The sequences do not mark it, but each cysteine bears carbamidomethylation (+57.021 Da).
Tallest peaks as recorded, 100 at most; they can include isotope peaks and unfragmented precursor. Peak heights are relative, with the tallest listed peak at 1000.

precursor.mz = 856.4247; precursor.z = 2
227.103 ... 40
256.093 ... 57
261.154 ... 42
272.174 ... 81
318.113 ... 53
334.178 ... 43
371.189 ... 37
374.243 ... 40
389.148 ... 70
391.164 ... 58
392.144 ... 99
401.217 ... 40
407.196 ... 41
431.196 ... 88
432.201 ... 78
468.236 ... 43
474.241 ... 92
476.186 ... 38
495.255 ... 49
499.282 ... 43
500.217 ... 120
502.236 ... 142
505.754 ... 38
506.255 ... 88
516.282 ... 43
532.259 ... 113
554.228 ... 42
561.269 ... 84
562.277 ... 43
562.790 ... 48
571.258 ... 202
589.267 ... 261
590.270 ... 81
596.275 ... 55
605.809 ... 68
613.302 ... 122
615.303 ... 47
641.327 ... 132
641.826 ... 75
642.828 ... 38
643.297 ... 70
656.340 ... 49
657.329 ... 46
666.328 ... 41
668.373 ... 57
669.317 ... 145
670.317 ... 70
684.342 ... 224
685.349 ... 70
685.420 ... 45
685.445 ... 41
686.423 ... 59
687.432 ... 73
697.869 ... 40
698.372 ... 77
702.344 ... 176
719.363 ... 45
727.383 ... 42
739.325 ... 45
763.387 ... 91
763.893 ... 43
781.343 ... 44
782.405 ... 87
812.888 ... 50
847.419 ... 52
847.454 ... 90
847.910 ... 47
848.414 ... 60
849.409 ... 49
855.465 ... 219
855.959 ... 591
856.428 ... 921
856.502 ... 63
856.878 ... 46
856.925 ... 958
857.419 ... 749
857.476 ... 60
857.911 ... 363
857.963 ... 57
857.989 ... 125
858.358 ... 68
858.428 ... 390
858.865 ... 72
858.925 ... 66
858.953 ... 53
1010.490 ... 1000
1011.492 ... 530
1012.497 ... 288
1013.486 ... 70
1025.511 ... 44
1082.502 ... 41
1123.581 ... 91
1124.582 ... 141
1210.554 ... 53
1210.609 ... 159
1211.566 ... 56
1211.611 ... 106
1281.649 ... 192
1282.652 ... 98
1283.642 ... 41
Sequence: GEMIASLPMLHMEPR - very strong, 99%
Modified residues: none | Error: +5.4 ppm | Cleavages seen: 11 of 14 | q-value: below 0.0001 | Observed mass: 1710.835 Da | Order not fixed by the main ion series: G1-E2, P8-M9, P14-R15
Matched peaks:
y(2): 272.174
y(3): 401.217
y(4): 532.259
y(5): 669.317
y(6): 782.405
y(8): 1010.490
y(8)++: 505.754
y(9): 1123.581
y(10): 1210.609
y(10)++: 605.809
y(11): 1281.649
y(11)++: 641.327
y(12)++: 697.869
y(13)++: 763.387
b(3): 318.113
b(4): 431.196
b(5): 502.236
b(6): 589.267
b(7): 702.344
b(6)-H2O: 571.258
b(7)-H2O: 684.342
b(10)-H2O: 1025.511
a(5): 474.241
a(6): 561.269
p-H2O++: 847.419
p-NH3++: 847.910
p++: 856.428
internal EP: 227.103
internal PMLHME: 739.325
a(6) 13C: 562.277
b(6) 13C: 590.270
y(11)++ 13C: 641.826
y(5) 13C: 670.317
b(7)-H2O 13C: 685.349
y(13)++ 13C: 763.893
p-NH3++ 13C: 848.414
p++ 13C: 856.925
p++ 13C2: 857.419
y(8) 13C: 1011.492
y(8) 13C2: 1012.497
y(10) 13C: 1211.611
y(11) 13C: 1282.652

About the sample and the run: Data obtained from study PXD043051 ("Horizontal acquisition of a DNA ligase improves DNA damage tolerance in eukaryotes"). Sample from Adineta vaga. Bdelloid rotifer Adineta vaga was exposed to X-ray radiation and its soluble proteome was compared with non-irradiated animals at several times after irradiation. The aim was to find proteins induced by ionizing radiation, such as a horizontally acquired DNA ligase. Recorded for this sample: material: whole animal soluble protein extract. Proteolytic enzyme: trypsin. Data acquired on timsTOF Pro.